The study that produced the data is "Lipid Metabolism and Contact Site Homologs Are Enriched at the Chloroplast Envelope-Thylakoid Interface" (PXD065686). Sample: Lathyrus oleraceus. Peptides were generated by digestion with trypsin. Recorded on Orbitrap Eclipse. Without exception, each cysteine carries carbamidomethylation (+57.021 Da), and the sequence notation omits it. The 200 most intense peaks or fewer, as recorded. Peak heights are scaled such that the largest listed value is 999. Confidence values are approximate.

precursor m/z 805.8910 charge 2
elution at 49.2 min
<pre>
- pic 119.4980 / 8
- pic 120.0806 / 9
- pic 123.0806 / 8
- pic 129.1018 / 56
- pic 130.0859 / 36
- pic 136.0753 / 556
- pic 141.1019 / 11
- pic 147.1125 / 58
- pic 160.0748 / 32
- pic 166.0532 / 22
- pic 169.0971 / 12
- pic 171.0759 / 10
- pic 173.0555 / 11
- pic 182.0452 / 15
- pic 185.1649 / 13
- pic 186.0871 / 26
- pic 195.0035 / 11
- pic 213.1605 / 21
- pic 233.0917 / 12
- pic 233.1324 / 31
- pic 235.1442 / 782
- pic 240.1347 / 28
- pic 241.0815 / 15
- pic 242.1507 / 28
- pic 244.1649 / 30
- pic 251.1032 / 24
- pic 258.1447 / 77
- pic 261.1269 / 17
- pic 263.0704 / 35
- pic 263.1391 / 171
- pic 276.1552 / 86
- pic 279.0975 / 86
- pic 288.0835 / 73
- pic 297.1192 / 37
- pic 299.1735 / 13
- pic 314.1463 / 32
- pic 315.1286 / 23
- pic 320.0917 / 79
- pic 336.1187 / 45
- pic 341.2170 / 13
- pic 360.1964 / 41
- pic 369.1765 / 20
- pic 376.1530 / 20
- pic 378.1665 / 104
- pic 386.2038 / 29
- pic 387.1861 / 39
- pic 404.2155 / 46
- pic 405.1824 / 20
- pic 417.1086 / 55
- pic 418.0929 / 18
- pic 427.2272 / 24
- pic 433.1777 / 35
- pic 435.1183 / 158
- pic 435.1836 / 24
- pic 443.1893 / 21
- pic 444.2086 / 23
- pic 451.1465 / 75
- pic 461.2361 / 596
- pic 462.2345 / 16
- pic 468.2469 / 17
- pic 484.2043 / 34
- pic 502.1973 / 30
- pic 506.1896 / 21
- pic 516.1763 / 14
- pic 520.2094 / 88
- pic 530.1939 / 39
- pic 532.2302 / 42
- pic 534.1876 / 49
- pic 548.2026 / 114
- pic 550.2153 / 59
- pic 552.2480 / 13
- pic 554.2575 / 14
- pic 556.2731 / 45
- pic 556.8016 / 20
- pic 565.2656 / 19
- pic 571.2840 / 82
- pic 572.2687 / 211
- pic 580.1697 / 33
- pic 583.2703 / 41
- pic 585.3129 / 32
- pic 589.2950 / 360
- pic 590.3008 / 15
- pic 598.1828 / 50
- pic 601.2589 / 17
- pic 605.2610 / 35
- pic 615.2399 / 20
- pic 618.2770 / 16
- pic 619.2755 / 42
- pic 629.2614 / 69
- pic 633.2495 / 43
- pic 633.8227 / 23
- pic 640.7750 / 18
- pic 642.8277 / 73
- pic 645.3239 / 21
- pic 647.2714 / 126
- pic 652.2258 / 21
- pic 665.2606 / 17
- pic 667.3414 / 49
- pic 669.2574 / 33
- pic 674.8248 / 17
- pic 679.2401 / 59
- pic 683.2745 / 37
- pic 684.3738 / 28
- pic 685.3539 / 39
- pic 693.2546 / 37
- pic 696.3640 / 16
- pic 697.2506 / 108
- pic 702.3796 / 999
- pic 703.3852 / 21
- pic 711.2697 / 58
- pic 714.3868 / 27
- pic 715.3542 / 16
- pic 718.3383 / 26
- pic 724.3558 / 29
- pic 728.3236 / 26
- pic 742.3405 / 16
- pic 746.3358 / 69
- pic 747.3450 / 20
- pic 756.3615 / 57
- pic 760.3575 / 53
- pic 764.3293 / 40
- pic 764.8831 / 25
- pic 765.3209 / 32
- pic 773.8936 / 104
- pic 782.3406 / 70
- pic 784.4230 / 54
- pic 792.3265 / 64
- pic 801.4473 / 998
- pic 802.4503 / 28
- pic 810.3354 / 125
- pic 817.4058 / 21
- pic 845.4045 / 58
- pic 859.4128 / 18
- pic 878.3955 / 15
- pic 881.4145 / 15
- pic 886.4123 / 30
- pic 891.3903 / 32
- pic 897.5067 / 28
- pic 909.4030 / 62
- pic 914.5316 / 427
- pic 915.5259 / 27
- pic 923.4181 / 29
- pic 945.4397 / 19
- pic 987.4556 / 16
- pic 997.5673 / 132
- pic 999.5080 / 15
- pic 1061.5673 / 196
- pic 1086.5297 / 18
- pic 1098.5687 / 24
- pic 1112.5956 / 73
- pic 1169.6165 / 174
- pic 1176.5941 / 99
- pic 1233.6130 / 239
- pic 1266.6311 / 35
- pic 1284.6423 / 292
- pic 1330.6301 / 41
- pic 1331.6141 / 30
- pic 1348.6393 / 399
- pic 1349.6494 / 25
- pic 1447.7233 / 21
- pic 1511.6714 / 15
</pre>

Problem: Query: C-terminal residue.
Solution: Lysine (K).

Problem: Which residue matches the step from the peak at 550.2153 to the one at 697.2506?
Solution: For a gap of 147.0353, the match is methionine (M) with oxidation, with residue mass 147.0354.

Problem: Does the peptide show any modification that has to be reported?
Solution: Yes, list oxidation on M6.

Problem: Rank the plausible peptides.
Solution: VYDGDM[Oxidation]IVLQGQEK
Match confidence: confident
Also possible: none found

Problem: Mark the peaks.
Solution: 147.1125 y1, 276.1552 y2, 404.2155 y3, 461.2361 y4, 589.2950 y5, 702.3796 y6, 801.4473 y7, 914.5316 y8, 1061.5673 y9, 1176.5941 y10, 1233.6130 y11, 1348.6393 y12, 674.8248 y12++, 756.3615 y13++, 263.1391 b2, 378.1665 b3, 435.1836 b4, 550.2153 b5, 697.2506 b6, 810.3354 b7, 909.4030 b8, 129.1018 y1-H2O, 130.0859 y1-NH3, 258.1447 y2-H2O, 386.2038 y3-H2O, 387.1861 y3-NH3, 444.2086 y4-NH3, 571.2840 y5-H2O, 572.2687 y5-NH3, 684.3738 y6-H2O, 685.3539 y6-NH3, 784.4230 y7-NH3, 897.5067 y8-NH3, 997.5673 y9-CH4SO, 1112.5956 y10-CH4SO, 1169.6165 y11-CH4SO, 1284.6423 y12-CH4SO, 1330.6301 y12-H2O, 1331.6141 y12-NH3, 642.8277 y12-CH4SO++, 724.3558 y13-CH4SO++, 633.2495 b6-CH4SO, 679.2401 b6-H2O, 746.3358 b7-CH4SO, 792.3265 b7-H2O, 845.4045 b8-CH4SO, 891.3903 b8-H2O, 235.1442 a2, 669.2574 a6, 782.3406 a7, 881.4145 a8, 773.8936 precursor-CH4SO++, 173.0555 internal-DG, 185.1649 internal-IV-CO, 186.0871 internal-QG, 213.1605 internal-IV, 233.1324 internal-M[Oxidation]I-CO, 242.1507 internal-LQ, 251.1032 internal-YD-CO, 261.1269 internal-M[Oxidation]I, 263.0704 internal-DM[Oxidation], 279.0975 internal-YD, 288.0835 internal-DGD, 297.1192 internal-GQE-H2O, 299.1735 internal-LQG, 314.1463 internal-QGQ, 315.1286 internal-GQE, 320.0917 internal-GDM[Oxidation], 336.1187 internal-YDG, 341.2170 internal-VLQ, 360.1964 internal-M[Oxidation]IV, 376.1530 internal-DM[Oxidation]I, 427.2272 internal-LQGQ, 433.1777 internal-GDM[Oxidation]I, 435.1183 internal-DGDM[Oxidation], 443.1893 internal-QGQE, 451.1465 internal-YDGD, 136.0753 immonium Y, 590.3008 y5 iso1, 703.3852 y6 iso1, 747.3450 b7-CH4SO iso1, 802.4503 y7 iso1, 1349.6494 y12 iso1

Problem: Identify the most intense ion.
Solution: m/z 702.3796 is assigned as y6, that is, the last 6 residues (LQGQEK), charge 1+.

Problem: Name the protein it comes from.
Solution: Rieske domain-containing protein (KIW84_074573, A0A9D4VT61, Pisum sativum), residues 377 to 390; number of other genes with the same peptide: 1.

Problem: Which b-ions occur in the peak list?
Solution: b2, b3, b4, b5, b6, b7 and b8.